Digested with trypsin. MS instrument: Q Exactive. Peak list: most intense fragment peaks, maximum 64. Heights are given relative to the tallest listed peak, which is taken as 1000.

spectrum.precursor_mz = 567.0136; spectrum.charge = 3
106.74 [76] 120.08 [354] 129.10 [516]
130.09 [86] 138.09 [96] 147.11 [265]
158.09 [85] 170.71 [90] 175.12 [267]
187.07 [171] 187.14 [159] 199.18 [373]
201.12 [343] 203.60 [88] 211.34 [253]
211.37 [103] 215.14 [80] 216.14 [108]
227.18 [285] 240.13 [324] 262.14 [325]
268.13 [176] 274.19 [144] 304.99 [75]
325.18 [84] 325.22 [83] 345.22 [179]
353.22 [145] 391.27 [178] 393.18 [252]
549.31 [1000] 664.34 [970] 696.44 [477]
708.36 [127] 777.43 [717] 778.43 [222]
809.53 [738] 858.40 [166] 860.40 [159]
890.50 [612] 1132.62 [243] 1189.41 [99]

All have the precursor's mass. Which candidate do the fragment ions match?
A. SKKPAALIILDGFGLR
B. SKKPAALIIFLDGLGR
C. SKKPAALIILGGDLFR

A: SKKPAALIILDGFGLR. Tally of matched b and y ions: 9 for A, 7 for B and 7 for C.

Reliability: 98%
Fragment annotation: 549.31 (y5); 664.34 (y6); 809.53 (b8); 777.43 (y7); 890.50 (y8); 696.44 (b7); 199.18 (internal-LI-CO); 120.08 (immonium F); 240.13 (internal-PAA); 227.18 (internal-LI); 175.12 (y1); 345.22 (y3); 353.22 (internal-PAAL); 216.14 (b2); 158.09 (y1-NH3)